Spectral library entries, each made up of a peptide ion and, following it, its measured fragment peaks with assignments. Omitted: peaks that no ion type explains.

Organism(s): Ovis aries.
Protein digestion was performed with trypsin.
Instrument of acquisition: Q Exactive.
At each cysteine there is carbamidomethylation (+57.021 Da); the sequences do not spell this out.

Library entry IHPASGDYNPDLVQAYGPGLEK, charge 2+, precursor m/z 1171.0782
169.097, 838 [PA internal]
223.155, 1091 [a2]
251.150, 6670 [b2]
256.130, 377 [PAS internal]
258.145, 795 [y2-H2O]
276.156, 411 [y2]
326.173, 298 [PDL internal]
389.237, 296 [y3]
397.207, 666 [PGLE internal]
428.178, 2445 [PASGD internal]
543.311, 3225 [y5]
591.241, 881 [PASGDY internal]
600.336, 6270 [y6]
624.338, 382 [PDLVQA internal]
763.396, 4434 [y7]
834.435, 2405 [y8]
841.384, 293 [b8]
945.468, 2000 [y9-NH3]
962.495, 2566 [y9]
1061.559, 2006 [y10]
1167.504, 443 [b11]
1174.650, 1956 [y11]
1386.727, 10000 [y13]
1500.764, 1296 [y14]
1501.758, 1331 [y14 isotope]
1663.819, 454 [y15]
1835.871, 461 [y17]
2090.996, 2566 [y20]
Confidence in the match: 0.99

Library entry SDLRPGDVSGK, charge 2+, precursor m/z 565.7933
84.082, 6689 [immonium K-NH3]
86.097, 4290 [immonium L/I]
112.088, 1058 [immonium R-NH3]
129.103, 10000 [y1-H2O]
130.087, 4167 [y1-NH3]
147.113, 3662 [y1]
175.072, 358 [a2]
186.124, 1702 [y2-H2O]
187.108, 357 [y2-NH3]
203.066, 831 [b2]
204.135, 2952 [y2]
270.110, 709 [PGD internal]
291.167, 1777 [y3]
390.238, 793 [y4]
472.256, 808 [b4]
659.334, 1759 [y7]
741.353, 6172 [b7]
840.418, 506 [b8]
928.523, 5239 [y9]
Confidence in the match: 0.99